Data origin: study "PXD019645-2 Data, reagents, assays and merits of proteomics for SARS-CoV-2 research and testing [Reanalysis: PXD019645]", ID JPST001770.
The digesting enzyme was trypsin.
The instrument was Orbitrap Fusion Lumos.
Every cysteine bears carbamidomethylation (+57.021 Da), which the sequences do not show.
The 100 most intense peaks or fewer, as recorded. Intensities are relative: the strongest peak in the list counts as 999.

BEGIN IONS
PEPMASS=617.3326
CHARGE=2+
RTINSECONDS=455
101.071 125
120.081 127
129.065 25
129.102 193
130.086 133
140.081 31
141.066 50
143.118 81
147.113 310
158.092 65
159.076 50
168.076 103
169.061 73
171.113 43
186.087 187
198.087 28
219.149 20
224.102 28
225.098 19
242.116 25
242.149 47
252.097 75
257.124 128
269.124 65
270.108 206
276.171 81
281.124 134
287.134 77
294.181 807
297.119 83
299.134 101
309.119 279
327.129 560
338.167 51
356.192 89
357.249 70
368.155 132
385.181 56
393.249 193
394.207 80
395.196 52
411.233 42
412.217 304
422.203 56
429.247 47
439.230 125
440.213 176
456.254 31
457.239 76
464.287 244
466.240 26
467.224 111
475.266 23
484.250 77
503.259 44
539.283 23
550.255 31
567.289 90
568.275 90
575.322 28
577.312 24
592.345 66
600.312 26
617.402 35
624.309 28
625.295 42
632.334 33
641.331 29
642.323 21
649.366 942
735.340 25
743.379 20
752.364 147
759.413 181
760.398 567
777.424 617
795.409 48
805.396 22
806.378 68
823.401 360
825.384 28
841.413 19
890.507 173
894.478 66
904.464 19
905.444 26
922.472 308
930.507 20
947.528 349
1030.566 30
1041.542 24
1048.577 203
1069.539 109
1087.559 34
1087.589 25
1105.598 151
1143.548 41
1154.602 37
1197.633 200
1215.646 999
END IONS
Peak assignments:
649.366: y6
294.181: y2
777.424: y7
760.398: y7-NH3
327.129: b4-NH3
823.401: b9-H2O
947.528: y9
147.113: y1
922.472: b10-H2O
464.287: y4
270.108: b3-NH3
1048.577: y10
129.102: y1-H2O
393.249: y3
186.087: b2
440.213: b5-NH3
890.507: y8
1105.598: y11
752.364: b8-H2O
130.086: y1-NH3
257.124: internal GQA
120.081: imm F
439.230: b5-H2O
101.071: a1
1069.539: b11-H2O
168.076: b2-H2O
567.289: b6-H2O
568.275: b6-NH3
356.192: internal GLQG
276.171: y2-H2O
143.118: internal GL-CO
287.134: b3
457.239: b5
169.061: b2-NH3
592.345: y5
158.092: a2
269.124: b3-H2O
385.181: internal QGQA
159.076: internal GT
141.066: internal GT-H2O
242.149: internal LQ
429.247: a5
171.113: internal GL
625.295: b7-NH3
1087.559: b11
632.334: y6-NH3
1030.566: y10-H2O
624.309: b7-H2O
575.322: y5-NH3
1087.589: y11-H2O
642.323: b7
930.507: y9-NH3
841.413: b9
Top candidate: QGTGLQGQAVFK
Est. probability: 99%
Chemical formula: C54H88N16O17
Mass error: -0.6 ppm
Matched intensity: 70%
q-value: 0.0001
Residues whose order the peaks leave open: none